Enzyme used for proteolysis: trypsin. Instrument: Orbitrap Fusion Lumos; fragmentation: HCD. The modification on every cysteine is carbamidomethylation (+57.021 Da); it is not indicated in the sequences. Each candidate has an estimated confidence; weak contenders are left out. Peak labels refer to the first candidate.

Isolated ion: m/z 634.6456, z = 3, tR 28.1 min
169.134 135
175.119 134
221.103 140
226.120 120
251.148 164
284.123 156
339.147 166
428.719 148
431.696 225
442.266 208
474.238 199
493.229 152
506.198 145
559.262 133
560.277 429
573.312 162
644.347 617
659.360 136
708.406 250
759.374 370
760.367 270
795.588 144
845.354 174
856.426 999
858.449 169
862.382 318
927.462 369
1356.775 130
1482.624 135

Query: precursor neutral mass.
By the relation M = (m/z − 1.00728) × 3, M is 1900.915 Da.

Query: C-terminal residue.
Arginine, symbol R.

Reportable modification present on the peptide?
No reportable modification.

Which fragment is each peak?
mz,ion
175.12,y1
474.24,y4
573.31,y5
644.35,y6
759.37,y7
856.43,y8
428.72,y8 2+
927.46,y9
862.38,b8
431.70,b8 2+
506.20,b4-NH3
845.35,b8-NH3
226.12,internal QP
284.12,internal APD

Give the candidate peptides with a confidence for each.
QHEQPGQGIAPDAVNGQR - 99%

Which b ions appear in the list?
b8.

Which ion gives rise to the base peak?
The ion y8 gives the peak at m/z 856.426; it corresponds to the last 8 residues (PDAVNGQR), charge 1+.

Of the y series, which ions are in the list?
y1, y4, y5, y6, y7, y8 and y9.